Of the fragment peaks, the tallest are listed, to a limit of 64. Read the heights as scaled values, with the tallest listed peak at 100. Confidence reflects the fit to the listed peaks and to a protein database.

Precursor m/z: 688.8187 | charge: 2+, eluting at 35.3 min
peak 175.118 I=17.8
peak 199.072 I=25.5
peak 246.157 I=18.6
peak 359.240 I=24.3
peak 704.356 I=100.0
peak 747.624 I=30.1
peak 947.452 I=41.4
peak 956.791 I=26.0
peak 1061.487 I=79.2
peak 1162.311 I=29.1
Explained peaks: 175.118 is y(1) | 246.157 is y(2) | 359.240 is y(3) | 704.356 is y(6) | 947.452 is y(8) | 1061.487 is y(9) | 199.072 is b(2)-H2O
Shortlist: {"ESVNDQSEELAR": 0.99}
PTMs: none
Calculated monoisotopic mass: 1375.6216 Da
Precursor mass error: +0.9 ppm
Protein match: Transmembrane protein (THAPSDRAFT_2107, B8BTE4)
Observed mass: 1375.623 Da
Termini: one end was not made by the enzyme
Residues whose order the peaks leave open: E1-V3, D5-Q6, S7-E9

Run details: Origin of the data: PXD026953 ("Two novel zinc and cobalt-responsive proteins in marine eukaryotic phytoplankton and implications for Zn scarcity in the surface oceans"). Recorded for this sample: organism: Thalassiosira pseudonana; strain: CCMP1335; material: whole cells; treatment: cobalt added (no zinc); time: log phase; medium: EDTA-buffered trace metal seawater medium. The digestion used trypsin. Instrument for these spectra: Q Exactive.